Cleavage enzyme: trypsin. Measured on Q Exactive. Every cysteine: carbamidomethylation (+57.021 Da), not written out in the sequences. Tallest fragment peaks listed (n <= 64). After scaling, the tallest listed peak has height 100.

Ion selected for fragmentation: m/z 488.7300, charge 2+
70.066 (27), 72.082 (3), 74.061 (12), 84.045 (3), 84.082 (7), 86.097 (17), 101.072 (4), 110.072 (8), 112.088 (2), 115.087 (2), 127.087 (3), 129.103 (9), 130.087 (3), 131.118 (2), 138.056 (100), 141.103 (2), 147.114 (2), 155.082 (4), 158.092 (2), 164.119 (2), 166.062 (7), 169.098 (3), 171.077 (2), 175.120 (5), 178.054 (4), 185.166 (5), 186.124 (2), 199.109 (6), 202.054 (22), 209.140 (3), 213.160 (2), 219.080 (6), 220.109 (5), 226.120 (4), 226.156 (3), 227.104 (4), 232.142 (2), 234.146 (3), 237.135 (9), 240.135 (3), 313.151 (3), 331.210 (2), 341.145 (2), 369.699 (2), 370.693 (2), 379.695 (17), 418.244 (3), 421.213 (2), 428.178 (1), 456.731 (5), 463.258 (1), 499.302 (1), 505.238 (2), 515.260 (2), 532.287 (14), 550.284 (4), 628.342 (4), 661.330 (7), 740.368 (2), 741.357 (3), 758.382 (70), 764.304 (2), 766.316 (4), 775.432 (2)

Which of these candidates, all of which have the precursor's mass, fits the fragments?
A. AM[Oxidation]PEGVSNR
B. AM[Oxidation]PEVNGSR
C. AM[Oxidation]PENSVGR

C fits best. Match counts for b and y ions: 6 for A, 6 for B and 9 for C.

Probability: 99%
Assigned peaks:
* 70.066 = immonium P
* 72.082 = immonium V
* 84.045 = immonium E-H2O
* 112.088 = immonium R-NH3
* 155.082 = b2-CH4SO
* 158.092 = y1-NH3
* 175.120 = y1
* 219.080 = b2
* 232.142 = y2
* 331.210 = y3
* 341.145 = internal-PEN
* 370.693 = y7-H2O^2
* 379.695 = y7^2
* 418.244 = y4
* 428.178 = internal-PENS
* 456.731 = prec-CH4SO^2
* 515.260 = y5-NH3
* 532.287 = y5
* 661.330 = y6
* 740.368 = y7-H2O
* 741.357 = y7-NH3
* 758.382 = y7